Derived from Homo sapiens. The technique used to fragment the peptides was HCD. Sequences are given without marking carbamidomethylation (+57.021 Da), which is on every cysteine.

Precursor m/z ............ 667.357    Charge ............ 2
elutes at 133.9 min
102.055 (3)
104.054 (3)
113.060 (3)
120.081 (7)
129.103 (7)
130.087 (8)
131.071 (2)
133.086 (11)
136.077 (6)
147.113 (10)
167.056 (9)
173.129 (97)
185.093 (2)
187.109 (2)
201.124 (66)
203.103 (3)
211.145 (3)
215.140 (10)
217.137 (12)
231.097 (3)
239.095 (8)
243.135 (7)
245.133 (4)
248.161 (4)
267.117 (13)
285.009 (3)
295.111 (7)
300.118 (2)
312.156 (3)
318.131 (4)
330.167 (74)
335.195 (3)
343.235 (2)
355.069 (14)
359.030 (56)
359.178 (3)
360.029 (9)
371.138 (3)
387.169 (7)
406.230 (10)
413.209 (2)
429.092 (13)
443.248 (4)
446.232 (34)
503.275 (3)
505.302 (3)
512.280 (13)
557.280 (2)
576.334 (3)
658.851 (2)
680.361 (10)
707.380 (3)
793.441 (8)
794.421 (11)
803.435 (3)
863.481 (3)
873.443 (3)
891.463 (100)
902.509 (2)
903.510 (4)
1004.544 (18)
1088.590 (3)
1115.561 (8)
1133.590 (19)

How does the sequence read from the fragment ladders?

A precursor at m/z 667.357 with charge 2+ means a neutral mass of 1332.699 Da.

y ladder from the C-terminus, baseline water + proton = 19.018:
y1 147.113: +128.095 = K
y2 248.161: +101.048 = T
y3 335.195: +87.034 = S
y4 406.230: +71.035 = A
y5 505.302: +99.072 = V
y6 576.334: +71.032 = A
y7 707.380: +131.046 = M
y8 794.421: +87.041 = S
y9 891.463: +97.042 = P
y10 1004.544: +113.081 = L/I
y11 1133.590: +129.046 = E
What is left from the last y ion to MH+: 200.12 = a gap consistent with L/I + S, or T + V

Here is the b series, read from the N-terminus and starting from a proton (1.007):
b2 201.124: +200.117 = a gap consistent with L/I + S, or T + V
b3 330.167: +129.043 = E
b4 443.248: +113.081 = L/I

From these steps alone: [gap 200.117]ELPSMAVASTK. L stands for leucine or isoleucine, which have the same mass.

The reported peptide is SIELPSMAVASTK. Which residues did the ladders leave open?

200.117 Da is SI, whose residues add up to 200.116.
The peptide's calculated mass is 1332.696 Da.

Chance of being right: 0.99
What each peak is: 147.11 y1, 248.16 y2, 335.20 y3, 406.23 y4, 505.30 y5, 576.33 y6, 707.38 y7, 794.42 y8, 891.46 y9, 446.23 y9++, 1004.54 y10, 1133.59 y11, 201.12 b2, 330.17 b3, 443.25 b4, 129.10 y1-H2O, 130.09 y1-NH3, 873.44 y9-H2O, 1115.56 y11-H2O, 312.16 b3-H2O, 173.13 a2, 658.85 parent-NH3++, 185.09 int(PS), 211.15 int(LP), 215.14 int(IE-CO), 243.14 int(IE), 387.17 int(PSMA), 557.28 int(PSMAVA), 102.06 imm E, 104.05 imm M